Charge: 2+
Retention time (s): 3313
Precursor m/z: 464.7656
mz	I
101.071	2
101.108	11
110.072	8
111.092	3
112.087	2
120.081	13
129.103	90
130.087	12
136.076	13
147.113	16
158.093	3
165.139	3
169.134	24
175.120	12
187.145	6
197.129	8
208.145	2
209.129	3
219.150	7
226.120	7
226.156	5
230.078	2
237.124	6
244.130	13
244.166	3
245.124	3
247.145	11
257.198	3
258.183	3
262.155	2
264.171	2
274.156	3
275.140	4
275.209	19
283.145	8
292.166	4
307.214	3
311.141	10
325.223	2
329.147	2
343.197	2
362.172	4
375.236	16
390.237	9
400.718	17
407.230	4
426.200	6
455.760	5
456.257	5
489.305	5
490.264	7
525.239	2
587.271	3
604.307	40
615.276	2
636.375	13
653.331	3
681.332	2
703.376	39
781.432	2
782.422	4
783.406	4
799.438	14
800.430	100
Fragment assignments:
- 175.12: y1 +R
- 262.16: y2 +S
- 375.24: y3 +L
- 490.26: y4 +D
- 604.31: y5 +N
- 703.38: y6 +V
- 800.43: y7 +P
- 400.72: y7^2
- 226.16: b2 +KP
- 325.22: b3 +V
- 158.09: y1-17
- 245.12: y2-17
- 237.12: y4-17^2
- 782.42: y7-18
- 783.41: y7-17
- 208.15: b2-18
- 209.13: b2-17
- 307.21: b3-18
- 101.11: a1
- 455.76: parent-18^2
- 456.26: parent-17^2
- 169.13: internal-PV-28
- 197.13: internal-PV
- 230.08: internal-ND
- 329.15: internal-VND
- 426.20: internal-PVND
- 112.09: immonium R-17
First choice: KPVNDLSR (99%)
Elemental formula: C39H69N13O13
Calculated mass: 927.5138 Da
Precursor mass error: +3.1 ppm
Intensity explained: 50%
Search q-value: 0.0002
Observed mass: 927.517 Da
Order taken from the database: none

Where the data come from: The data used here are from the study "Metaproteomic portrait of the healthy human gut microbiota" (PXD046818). Conditions of this sample: organism: human gut metagenome; material: feces; clinical group: healthy. Protease: trypsin. The fragmentation method was HCD, and the measurements were made on orbitrap.